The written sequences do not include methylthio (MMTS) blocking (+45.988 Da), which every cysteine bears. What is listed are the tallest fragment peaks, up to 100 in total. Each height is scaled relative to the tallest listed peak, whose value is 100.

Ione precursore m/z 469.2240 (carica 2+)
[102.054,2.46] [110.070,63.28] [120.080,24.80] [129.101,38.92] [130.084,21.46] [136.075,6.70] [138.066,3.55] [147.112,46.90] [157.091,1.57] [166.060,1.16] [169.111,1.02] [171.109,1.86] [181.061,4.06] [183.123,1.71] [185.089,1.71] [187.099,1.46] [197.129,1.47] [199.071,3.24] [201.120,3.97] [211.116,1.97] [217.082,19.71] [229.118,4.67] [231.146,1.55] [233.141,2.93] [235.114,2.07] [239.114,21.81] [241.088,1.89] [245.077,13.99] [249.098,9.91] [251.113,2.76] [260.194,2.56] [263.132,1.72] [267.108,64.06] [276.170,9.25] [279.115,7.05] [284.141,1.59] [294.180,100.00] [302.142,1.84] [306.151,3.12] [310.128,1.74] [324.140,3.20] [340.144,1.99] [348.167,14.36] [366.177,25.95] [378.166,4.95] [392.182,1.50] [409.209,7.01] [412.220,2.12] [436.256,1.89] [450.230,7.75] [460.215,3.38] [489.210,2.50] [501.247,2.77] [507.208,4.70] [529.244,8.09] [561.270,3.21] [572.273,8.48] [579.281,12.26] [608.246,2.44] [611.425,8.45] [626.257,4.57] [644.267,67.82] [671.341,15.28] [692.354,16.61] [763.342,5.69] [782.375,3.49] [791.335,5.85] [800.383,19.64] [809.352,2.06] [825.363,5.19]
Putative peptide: NVEWDFK [tentative]
Neutral mass: 936.433 Da
Peak identities: 102.054: immonium E; 120.080: immonium F; 129.101: y(1)-H2O+; 130.084: y(1)-NH3+; 147.112: y(1)+; 276.170: y(2)-H2O+; 294.180: y(2)+; 392.182: y(3)-NH3+; 409.209: y(3)+; 460.215: parent-H2O++; 501.247: a(4)+; 529.244: b(4)+; 626.257: b(5)-H2O+; 644.267: b(5)+; 763.342: a(6)+; 791.335: b(6)+

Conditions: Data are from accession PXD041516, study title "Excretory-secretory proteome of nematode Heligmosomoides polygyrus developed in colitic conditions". Sample from Heligmosomoides polygyrus bakeri. The sample: material: excretory-secretory products; time: L4 stage (6 days post infection). Proteins were cut into peptides with trypsin. Which instrument? LTQ Orbitrap Elite.